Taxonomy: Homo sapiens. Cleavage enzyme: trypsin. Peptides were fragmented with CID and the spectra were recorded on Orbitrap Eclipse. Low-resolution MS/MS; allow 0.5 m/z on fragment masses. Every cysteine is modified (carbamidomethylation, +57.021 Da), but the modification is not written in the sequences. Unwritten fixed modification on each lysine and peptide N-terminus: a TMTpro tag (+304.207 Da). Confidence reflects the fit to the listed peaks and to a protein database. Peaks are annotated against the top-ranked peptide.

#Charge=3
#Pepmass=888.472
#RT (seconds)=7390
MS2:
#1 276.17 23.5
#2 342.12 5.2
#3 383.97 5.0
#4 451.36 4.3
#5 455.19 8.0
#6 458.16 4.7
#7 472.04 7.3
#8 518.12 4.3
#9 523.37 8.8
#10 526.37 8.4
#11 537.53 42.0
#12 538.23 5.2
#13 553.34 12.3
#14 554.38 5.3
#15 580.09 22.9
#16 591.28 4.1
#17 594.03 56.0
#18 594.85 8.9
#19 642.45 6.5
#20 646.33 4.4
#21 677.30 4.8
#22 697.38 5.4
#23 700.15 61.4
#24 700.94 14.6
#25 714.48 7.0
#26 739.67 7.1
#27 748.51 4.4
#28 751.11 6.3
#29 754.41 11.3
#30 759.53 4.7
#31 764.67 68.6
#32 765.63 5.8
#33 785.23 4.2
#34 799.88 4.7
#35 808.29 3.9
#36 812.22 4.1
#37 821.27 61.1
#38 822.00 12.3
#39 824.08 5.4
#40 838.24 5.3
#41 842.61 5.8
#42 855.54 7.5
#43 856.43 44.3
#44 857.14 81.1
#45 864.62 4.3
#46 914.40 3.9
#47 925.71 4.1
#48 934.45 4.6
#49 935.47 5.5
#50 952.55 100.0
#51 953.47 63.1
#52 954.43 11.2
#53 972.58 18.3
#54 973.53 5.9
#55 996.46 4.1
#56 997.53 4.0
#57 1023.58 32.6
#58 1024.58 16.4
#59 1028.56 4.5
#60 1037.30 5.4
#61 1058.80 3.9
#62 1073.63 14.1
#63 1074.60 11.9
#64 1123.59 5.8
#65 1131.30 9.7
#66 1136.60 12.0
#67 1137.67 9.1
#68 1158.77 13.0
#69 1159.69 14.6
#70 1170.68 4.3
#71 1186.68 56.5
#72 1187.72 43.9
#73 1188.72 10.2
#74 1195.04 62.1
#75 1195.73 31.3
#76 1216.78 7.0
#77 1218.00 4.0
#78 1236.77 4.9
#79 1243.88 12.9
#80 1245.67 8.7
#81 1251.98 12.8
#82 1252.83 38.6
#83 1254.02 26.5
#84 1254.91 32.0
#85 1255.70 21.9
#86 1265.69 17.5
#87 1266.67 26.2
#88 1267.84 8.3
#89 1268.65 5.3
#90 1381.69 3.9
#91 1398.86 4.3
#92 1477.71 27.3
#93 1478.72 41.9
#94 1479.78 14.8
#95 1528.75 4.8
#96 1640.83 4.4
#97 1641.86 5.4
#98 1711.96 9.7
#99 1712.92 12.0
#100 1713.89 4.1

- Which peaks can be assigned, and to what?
  276.17 (y2), 537.53 (b7++), 591.28 (y5), 594.03 (b8++), 642.45 (b9++), 697.38 (b4-NH3), 700.15 (b10++), 714.48 (b4), 754.41 (y6), 764.67 (b11++), 821.27 (b12++), 855.54 (y7), 856.43 (b13++), 934.45 (y8-H2O), 935.47 (y8-NH3), 952.55 (y8), 953.47 (y8 isotope), 1023.58 (y9), 1024.58 (y9 isotope), 1037.30 (b16++), 1073.63 (b7), 1074.60 (b7 isotope), 1136.60 (y10), 1137.67 (y10 isotope), 1158.77 (a8), 1186.68 (b8), 1187.72 (b8 isotope), 1195.04 (b19++), 1265.69 (y11), 1266.67 (b9-NH3), 1267.84 (b9-NH3 isotope), 1398.86 (b10), 1477.71 (y13), 1640.83 (b12), 1641.86 (b12 isotope), 1711.96 (b13), 1712.92 (b13 isotope)

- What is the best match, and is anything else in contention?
  GRPVPMMIPDELAPTYSLDTR
Confidence: 90%